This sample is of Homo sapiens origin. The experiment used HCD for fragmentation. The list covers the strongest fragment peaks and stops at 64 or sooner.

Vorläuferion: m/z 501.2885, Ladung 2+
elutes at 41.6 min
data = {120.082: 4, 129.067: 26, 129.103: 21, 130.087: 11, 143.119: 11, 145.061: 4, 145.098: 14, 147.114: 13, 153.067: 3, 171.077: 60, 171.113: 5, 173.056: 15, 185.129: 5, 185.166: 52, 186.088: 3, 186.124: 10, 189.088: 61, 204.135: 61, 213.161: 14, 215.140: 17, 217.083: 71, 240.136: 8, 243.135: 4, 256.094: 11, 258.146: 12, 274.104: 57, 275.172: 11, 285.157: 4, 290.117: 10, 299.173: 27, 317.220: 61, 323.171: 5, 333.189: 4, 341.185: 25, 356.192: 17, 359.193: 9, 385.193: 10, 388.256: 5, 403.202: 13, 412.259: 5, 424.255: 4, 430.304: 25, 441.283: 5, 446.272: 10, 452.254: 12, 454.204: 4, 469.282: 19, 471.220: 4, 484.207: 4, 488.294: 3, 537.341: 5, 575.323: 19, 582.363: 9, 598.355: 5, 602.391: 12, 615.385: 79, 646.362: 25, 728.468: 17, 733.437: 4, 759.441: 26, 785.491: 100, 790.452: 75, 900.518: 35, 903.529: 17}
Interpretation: TDGLNALLGK
Estimated confidence: 0.99
Other candidates: none close
Modified residues: none | Formula: C43H76N12O15 | Calculated mass: 1000.5553 Da | Cleavages seen: 8 of 9 | From protein: Engulfment and cell motility protein 1 (ELMO1, Q92556) | Residues: 666-675 | Order not fixed by the main ion series: N5-A6
Annotated peaks: 129.103 = y1-H2O, 130.087 = y1-NH3, 143.119 = GL-CO internal, 145.061 = DG-CO internal, 147.114 = y1, 171.113 = GL internal, 173.056 = DG internal, 185.129 = AL internal, 186.088 = NA internal, 186.124 = y2-H2O, 189.088 = a2, 204.135 = y2, 217.083 = b2, 256.094 = b3-H2O, 274.104 = b3, 285.157 = GLN internal, 299.173 = LNA internal, 317.220 = y3, 356.192 = GLNA internal, 412.259 = LNAL internal, 430.304 = y4, 484.207 = b5-NH3, 598.355 = y6-NH3, 615.385 = y6, 728.468 = y7, 785.491 = y8, 900.518 = y9